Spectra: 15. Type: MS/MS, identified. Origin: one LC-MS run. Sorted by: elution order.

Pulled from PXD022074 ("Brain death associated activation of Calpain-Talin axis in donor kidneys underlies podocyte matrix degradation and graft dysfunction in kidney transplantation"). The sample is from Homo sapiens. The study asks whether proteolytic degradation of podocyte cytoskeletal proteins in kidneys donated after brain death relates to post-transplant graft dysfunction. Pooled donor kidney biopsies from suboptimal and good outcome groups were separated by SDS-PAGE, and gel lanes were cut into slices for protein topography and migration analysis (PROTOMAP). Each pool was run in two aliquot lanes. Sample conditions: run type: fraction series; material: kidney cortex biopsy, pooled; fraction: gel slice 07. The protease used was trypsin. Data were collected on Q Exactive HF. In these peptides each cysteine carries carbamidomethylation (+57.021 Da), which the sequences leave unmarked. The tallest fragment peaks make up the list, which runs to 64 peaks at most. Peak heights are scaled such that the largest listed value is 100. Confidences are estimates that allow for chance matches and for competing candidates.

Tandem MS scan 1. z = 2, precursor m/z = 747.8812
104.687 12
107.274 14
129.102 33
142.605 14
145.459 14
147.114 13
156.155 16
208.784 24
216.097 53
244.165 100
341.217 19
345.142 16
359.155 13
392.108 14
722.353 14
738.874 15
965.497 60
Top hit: SQEGKPKEHTEPK
Estimated probability: 0.90
Runners-up: none
Modified residues: none
Theoretical neutral mass: 1493.7474 Da
Bond coverage: 5 of 12
Source protein: Calpastatin (CAST, P20810)
Order not fixed by the main ion series: S1-Q2, G4-K5, P6-E11
Fragment assignments: 147.114 = y1+; 244.165 = y2+; 965.497 = y8+; 216.097 = b2+; 345.142 = b3+; 129.102 = y1-H2O+; 722.353 = y6-H2O+; 738.874 = p-H2O++

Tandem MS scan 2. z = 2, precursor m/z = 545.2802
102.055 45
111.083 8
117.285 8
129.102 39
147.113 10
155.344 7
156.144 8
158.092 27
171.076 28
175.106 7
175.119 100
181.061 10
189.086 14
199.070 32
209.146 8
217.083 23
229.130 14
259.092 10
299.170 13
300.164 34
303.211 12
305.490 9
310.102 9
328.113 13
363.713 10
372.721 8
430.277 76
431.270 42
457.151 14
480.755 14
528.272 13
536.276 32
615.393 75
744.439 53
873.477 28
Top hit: ESEEALQKR
Estimated probability: 0.99
Runners-up: none
Modified residues: none
Theoretical neutral mass: 1088.5462 Da
Bond coverage: 7 of 8
Source protein: Ribosome-binding protein 1 (RRBP1, Q9P2E9)
Order not fixed by the main ion series: A5-L6
Fragment assignments: 175.119 = y1+; 303.211 = y2+; 431.270 = y3+; 615.393 = y5+; 744.439 = y6+; 372.721 = y6++; 873.477 = y7+; 480.755 = y8++; 217.083 = b2+; 158.092 = y1-NH3+; 363.713 = y6-H2O++; 199.070 = b2-H2O+; 328.113 = b3-H2O+; 457.151 = b4-H2O+; 102.055 = a1+; 189.086 = a2+; 536.276 = p-H2O++; 259.092 = internal EE

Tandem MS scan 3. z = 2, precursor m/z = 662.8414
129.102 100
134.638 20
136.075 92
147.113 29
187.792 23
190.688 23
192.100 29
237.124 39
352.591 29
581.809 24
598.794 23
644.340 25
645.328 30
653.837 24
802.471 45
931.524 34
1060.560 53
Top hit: YTEEKERLEK
Estimated probability: 0.90
Runners-up: none
Modified residues: none
Theoretical neutral mass: 1323.6670 Da
Bond coverage: 4 of 9
Source protein: Actin filament-associated protein 1-like 2 (AFAP1L2, Q8N4X5)
Order not fixed by the main ion series: Y1-T2, K5-E9
Fragment assignments: 147.113 = y1+; 802.471 = y6+; 931.524 = y7+; 1060.560 = y8+; 129.102 = y1-H2O+; 237.124 = a2+; 653.837 = p-H2O++; 136.075 = imm(Y)

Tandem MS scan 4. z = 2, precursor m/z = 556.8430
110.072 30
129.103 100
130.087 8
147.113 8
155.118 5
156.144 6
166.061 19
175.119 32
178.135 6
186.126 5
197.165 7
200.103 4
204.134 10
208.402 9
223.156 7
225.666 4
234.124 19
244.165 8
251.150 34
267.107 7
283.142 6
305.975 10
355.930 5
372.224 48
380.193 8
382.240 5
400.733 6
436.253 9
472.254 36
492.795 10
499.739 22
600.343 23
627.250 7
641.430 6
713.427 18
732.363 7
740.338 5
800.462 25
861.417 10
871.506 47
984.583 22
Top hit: KLASLKPAER
Estimated probability: 0.99
Runners-up: none
Modified residues: none
Theoretical neutral mass: 1111.6713 Da
Bond coverage: 7 of 9
Source protein: Vacuolar protein sorting-associated protein 18 homolog (VPS18, Q9P253)
Order not fixed by the main ion series: P7-E9
Fragment assignments: 175.119 = y1+; 472.254 = y4+; 600.343 = y5+; 713.427 = y6+; 800.462 = y7+; 400.733 = y7++; 871.506 = y8+; 436.253 = y8++; 984.583 = y9+; 492.795 = y9++; 641.430 = b6+; 382.240 = b4-H2O+

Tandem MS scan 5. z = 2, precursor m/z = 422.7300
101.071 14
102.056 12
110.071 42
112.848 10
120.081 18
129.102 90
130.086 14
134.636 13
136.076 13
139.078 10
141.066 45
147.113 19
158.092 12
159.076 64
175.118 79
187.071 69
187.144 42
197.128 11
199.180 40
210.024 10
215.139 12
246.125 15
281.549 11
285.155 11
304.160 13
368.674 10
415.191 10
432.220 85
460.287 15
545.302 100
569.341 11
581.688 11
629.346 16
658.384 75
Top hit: GELIQER
Estimated probability: 0.98
Runners-up: none
Modified residues: none
Theoretical neutral mass: 843.4450 Da
Bond coverage: 5 of 6
Source protein: Phosphatidate phosphatase LPIN2 (LPIN2, Q92539)
Order not fixed by the main ion series: G1-E2
Fragment assignments: 175.118 = y1+; 304.160 = y2+; 432.220 = y3+; 545.302 = y4+; 658.384 = y5+; 187.071 = b2+; 158.092 = y1-NH3+; 415.191 = y3-NH3+; 159.076 = a2+; 101.071 = imm(Q); 102.056 = imm(E)

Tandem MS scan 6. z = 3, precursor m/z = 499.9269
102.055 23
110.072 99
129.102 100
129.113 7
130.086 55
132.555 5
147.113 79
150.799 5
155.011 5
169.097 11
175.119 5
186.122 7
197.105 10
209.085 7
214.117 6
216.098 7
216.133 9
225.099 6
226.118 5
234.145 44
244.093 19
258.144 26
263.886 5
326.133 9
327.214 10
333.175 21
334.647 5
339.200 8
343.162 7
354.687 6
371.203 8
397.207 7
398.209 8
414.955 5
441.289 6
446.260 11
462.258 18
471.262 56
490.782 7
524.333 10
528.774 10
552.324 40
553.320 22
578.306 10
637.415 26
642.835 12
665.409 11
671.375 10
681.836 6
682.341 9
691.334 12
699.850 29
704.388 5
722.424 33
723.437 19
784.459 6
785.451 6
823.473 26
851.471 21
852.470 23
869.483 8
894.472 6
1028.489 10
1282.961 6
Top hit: VNEVDVRDVTHSK
Estimated probability: 0.99
Runners-up: none
Modified residues: none
Theoretical neutral mass: 1496.7583 Da
Bond coverage: 8 of 12
Source protein: Disks large homolog 1 (DLG1, Q12959)
Order not fixed by the main ion series: V6-T10
Fragment assignments: 147.113 = y1+; 234.145 = y2+; 371.203 = y3+; 471.262 = y8++; 528.774 = y9++; 578.306 = y10++; 642.835 = y11++; 699.850 = y12++; 214.117 = b2+; 343.162 = b3+; 129.102 = y1-H2O+; 130.086 = y1-NH3+; 216.133 = y2-H2O+; 462.258 = y8-H2O++; 691.334 = y12-NH3++; 326.133 = b3-NH3+; 186.122 = a2+; 197.105 = internal HS-CO; 216.098 = internal NE-CO; 225.099 = internal HS; 244.093 = internal NE; 102.055 = imm(E); 110.072 = imm(H); 129.113 = imm(R)
Likely also present: GRLPQLGEK, charge 2, m/z 499.29; its peaks: 327.214 = b3+; 333.175 = y3+; 446.260 = y4+; 552.324 = b5+; 665.409 = b6+; 671.375 = y6+; 784.459 = y7+; 851.471 = b8+

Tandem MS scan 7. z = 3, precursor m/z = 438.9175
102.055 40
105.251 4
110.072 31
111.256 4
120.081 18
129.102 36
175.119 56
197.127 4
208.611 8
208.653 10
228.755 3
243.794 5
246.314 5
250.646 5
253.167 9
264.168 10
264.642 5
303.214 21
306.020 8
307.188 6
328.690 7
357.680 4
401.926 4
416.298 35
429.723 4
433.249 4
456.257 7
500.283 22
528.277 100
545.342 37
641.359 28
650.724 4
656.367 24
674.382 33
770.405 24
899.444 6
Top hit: LREEIEELKR
Estimated probability: 0.99
Runners-up: none
Modified residues: none
Theoretical neutral mass: 1313.7303 Da
Bond coverage: 6 of 9
Source protein: General vesicular transport factor p115 (USO1, O60763)
Order not fixed by the main ion series: L1-E4
Fragment assignments: 175.119 = y1+; 303.214 = y2+; 416.298 = y3+; 208.653 = y3++; 545.342 = y4+; 674.382 = y5+; 528.277 = b4+; 264.642 = b4++; 641.359 = b5+; 770.405 = b6+; 899.444 = b7+; 264.168 = y4-H2O++; 656.367 = y5-H2O+; 328.690 = y5-H2O++; 253.167 = b2-NH3+; 500.283 = a4+; 102.055 = imm(E)

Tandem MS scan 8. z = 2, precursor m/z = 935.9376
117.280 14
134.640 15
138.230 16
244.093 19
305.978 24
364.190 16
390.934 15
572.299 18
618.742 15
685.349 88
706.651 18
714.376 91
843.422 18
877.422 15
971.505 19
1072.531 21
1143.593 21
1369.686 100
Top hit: GGEEEPEATKEPLEAER
Estimated probability: 0.90
Runners-up: none
Modified residues: none
Theoretical neutral mass: 1869.8592 Da
Bond coverage: 6 of 16
Source protein: Paralemmin-3 (PALM3, A6NDB9)
Order not fixed by the main ion series: G1-E3, P6-E7, A8-T9, P12-R17
Fragment assignments: 714.376 = y6+; 843.422 = y7+; 971.505 = y8+; 1143.593 = y10+; 572.299 = y10++; 1369.686 = y12+; 685.349 = y12++; 244.093 = b3+

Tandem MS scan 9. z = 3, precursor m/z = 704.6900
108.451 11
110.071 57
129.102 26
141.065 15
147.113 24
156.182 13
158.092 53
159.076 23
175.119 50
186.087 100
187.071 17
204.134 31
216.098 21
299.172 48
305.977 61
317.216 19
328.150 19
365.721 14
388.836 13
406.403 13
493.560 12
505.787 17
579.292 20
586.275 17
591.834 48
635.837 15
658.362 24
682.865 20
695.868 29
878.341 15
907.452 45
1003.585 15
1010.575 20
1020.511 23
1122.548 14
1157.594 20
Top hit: NAIAKDNDIHSEVSTAELGK
Estimated probability: 0.90
Runners-up: none
Modified residues: none
Theoretical neutral mass: 2111.0495 Da
Bond coverage: 8 of 19
Source protein: FYVE, RhoGEF and PH domain-containing protein 4 (FGD4, Q96M96)
Order not fixed by the main ion series: N1-A2, A4-D8, S11-E17
Fragment assignments: 147.113 = y1+; 204.134 = y2+; 317.216 = y3+; 1020.511 = y10+; 1157.594 = y11+; 579.292 = y11++; 635.837 = y12++; 907.452 = y17++; 186.087 = b2+; 299.172 = b3+; 129.102 = y1-H2O+; 158.092 = a2+; 110.071 = imm(H)

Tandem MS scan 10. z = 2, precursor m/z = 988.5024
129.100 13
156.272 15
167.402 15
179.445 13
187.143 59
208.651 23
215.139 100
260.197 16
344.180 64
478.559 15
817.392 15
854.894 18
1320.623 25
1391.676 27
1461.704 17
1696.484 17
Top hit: TLELQASSAQDKEEWIK
Estimated probability: 0.90
Runners-up: none
Modified residues: none
Theoretical neutral mass: 1974.9898 Da
Bond coverage: 4 of 16
Source protein: FYVE, RhoGEF and PH domain-containing protein 4 (FGD4, Q96M96)
Order not fixed by the main ion series: T1-L2, L4-Q5, A6-W15, I16-K17
Fragment assignments: 260.197 = y2+; 1391.676 = y12+; 215.139 = b2+; 344.180 = b3+; 187.143 = a2+

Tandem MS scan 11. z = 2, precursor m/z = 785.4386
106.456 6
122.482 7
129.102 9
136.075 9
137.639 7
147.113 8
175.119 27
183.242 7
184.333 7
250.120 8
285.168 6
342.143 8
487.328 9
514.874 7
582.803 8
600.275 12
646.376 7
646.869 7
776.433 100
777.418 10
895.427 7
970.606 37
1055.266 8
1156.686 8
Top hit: QREADLLAAQSLVR
Estimated probability: 0.90
Runners-up: none
Modified residues: none
Theoretical neutral mass: 1568.8635 Da
Bond coverage: 3 of 13
Source protein: Huntingtin-interacting protein 1-related protein (HIP1R, O75146)
Order not fixed by the main ion series: Q1-R2, E3-D5, L6-V13
Fragment assignments: 175.119 = y1+; 970.606 = y9+; 285.168 = b2+; 600.275 = b5+; 776.433 = p-H2O++

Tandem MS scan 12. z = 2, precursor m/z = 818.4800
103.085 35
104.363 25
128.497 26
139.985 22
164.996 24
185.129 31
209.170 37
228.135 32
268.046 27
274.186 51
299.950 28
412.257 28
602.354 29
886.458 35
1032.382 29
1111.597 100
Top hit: ALVQLPKPLSEADVR
Estimated probability: 0.90
Runners-up: none
Modified residues: none
Theoretical neutral mass: 1634.9356 Da
Bond coverage: 5 of 14
Source protein: Protein mono-ADP-ribosyltransferase PARP10 (PARP10, Q53GL7)
Order not fixed by the main ion series: A1-L2, V3-Q4, P6-K7, P8-D13, V14-R15
Fragment assignments: 274.186 = y2+; 886.458 = y8+; 1111.597 = y10+; 185.129 = b2+; 412.257 = b4+; 228.135 = internal VQ

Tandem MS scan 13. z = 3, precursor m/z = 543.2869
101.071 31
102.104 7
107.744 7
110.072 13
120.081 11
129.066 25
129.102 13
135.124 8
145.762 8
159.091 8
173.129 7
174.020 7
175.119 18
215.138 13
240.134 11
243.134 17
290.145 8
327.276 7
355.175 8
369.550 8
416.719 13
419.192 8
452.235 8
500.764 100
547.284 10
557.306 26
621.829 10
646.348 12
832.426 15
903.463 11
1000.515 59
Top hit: GAGSLELPAWVKEDR
Estimated probability: 0.99
Runners-up: none
Modified residues: none
Theoretical neutral mass: 1626.8366 Da
Bond coverage: 11 of 14
Source protein: Paralemmin-3 (PALM3, A6NDB9)
Order not fixed by the main ion series: G1-A2, G3-L5
Fragment assignments: 175.119 = y1+; 290.145 = y2+; 419.192 = y3+; 547.284 = y4+; 646.348 = y5+; 832.426 = y6+; 416.719 = y6++; 903.463 = y7+; 452.235 = y7++; 1000.515 = y8+; 500.764 = y8++; 557.306 = y9++; 621.829 = y10++; 129.066 = b2+; 101.071 = a2+; 215.138 = internal LE-CO; 243.134 = internal LE; 355.175 = internal PAW; 159.091 = imm(W)

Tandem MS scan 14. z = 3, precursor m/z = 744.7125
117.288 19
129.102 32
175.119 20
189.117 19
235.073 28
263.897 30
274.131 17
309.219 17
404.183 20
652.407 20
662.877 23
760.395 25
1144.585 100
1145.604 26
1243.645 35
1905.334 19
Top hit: M[Oxidation]SINAEEVVVGDLVEVKGGDR
Estimated probability: 0.90
Runners-up: none
Modified residues: oxidation on M1
Theoretical neutral mass: 2231.1104 Da
Bond coverage: 6 of 20
Source protein: Sodium/potassium-transporting ATPase subunit alpha-1 (ATP1A1, P05023)
Order not fixed by the main ion series: M1-S2, I3-V9, G11-V14, E15-K17, G18-D20
Fragment assignments: 175.119 = y1+; 404.183 = y4+; 760.395 = y7+; 1144.585 = y11+; 1243.645 = y12+; 235.073 = b2+; 662.877 = y13-H2O++

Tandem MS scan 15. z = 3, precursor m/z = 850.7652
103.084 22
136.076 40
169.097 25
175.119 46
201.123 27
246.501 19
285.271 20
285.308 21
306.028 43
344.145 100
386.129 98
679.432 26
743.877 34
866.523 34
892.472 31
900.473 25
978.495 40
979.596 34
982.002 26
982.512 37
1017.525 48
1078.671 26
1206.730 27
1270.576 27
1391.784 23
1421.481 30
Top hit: DSNSLAYYNMANGAVIHLALKER
Estimated probability: 0.90
Runners-up: none
Modified residues: none
Theoretical neutral mass: 2549.2697 Da
Bond coverage: 9 of 22
Source protein: Splicing factor 3A subunit 1 (SF3A1, Q15459)
Order not fixed by the main ion series: D1-L5, Y8-M10, A11-N12, G13-A14, H17-E22
Fragment assignments: 175.119 = y1+; 866.523 = y7+; 979.596 = y8+; 1078.671 = y9+; 1206.730 = y11+; 1391.784 = y13+; 900.473 = y16++; 982.002 = y17++; 1017.525 = y18++; 386.129 = b4-H2O+; 201.123 = internal SL; 136.076 = imm(Y); 982.512 = y17++ isotope